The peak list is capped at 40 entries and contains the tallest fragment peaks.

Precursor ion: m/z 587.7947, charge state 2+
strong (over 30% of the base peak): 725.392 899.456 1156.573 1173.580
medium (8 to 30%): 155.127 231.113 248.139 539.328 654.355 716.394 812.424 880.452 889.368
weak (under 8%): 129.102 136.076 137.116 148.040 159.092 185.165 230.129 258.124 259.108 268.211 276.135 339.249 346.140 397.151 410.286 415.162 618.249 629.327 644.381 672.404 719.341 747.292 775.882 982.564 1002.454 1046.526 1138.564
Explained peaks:
- y1, 155.127
- y2, 268.211
- y3, 339.249
- y4, 410.286
- y5, 539.328
- y6, 654.355
- y7, 725.392
- y8, 812.424
- y9, 899.456
- y10, 1046.526
- b2, 276.135
- y1-H2O, 137.116
- b2-H2O, 258.124
- b2-NH3, 259.108
- b3-NH3, 346.140
- b6-H2O, 618.249
- b7-H2O, 747.292
- b9-H2O, 889.368
- b10-H2O, 1002.454
- a2, 248.139
Best candidate: QFSSADEAALK(+8) - high, 99%
Modified residues: a heavy SILAC label on K11 | Chemical formula: C44[13C]6H79N11[15N]2O19 | Explained intensity: 50% | Bond coverage: 10 of 10 | Protein match: Methylcrotonoyl-CoA carboxylase beta chain, mitochondrial (MCCC2, Q9HCC0) | Position in protein: 496-506 | Protein's organism: Homo sapiens | Observed mass: 1173.575 Da | Order not fixed by the main ion series: none

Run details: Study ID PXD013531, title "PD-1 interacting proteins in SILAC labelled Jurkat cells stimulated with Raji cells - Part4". Taxonomy: Homo sapiens. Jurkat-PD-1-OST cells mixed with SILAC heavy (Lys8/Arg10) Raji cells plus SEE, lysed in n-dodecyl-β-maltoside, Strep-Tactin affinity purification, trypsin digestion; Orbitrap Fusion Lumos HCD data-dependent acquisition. Experimental condition: strain: Jurkat T cells with heavy-labelled Raji B cells; material: PD-1-OST affinity-purified complexes from cell lysate; extract: Strep-Tactin affinity purification. enzyme=trypsin. Which instrument? Orbitrap Fusion Lumos. Fragment peaks have been charge-reduced to 1+ wherever their charge could be determined.